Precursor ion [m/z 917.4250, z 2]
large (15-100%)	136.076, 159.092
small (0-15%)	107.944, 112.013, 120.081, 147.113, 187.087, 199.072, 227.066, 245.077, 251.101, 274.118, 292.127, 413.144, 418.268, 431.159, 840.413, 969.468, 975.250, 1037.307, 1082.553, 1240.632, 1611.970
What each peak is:
- y1 +K, 147.113
- y4 +SAL, 418.268
- y7 +MYQ, 840.413
- y8 +E, 969.468
- y9 +I, 1082.553
- y11 +SA, 1240.632
- b2 +ED, 245.077
- b3 +W, 431.159
- b2-H2O, 227.066
- b3-H2O, 413.144
- internal-YS, 251.101
- immonium Y, 136.076
- immonium W, 159.092
Best match: EDWYSAIEMYQSALK (99%)
Mods: none | Formula: C83H120N18O27S | Share of listed intensity explained: 77% | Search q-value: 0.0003 | Source protein: TPR protein (TPE_1563, S6A082) | Position in protein: 36-50 | Observed mass: 1832.835 Da

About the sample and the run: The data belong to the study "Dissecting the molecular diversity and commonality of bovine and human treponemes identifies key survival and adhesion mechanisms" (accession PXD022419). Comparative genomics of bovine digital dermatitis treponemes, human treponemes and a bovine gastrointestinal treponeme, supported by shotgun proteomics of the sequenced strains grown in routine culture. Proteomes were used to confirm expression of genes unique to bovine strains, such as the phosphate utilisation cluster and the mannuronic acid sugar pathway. The enzyme used for digestion was trypsin. The mass spectrometer was Q Exactive.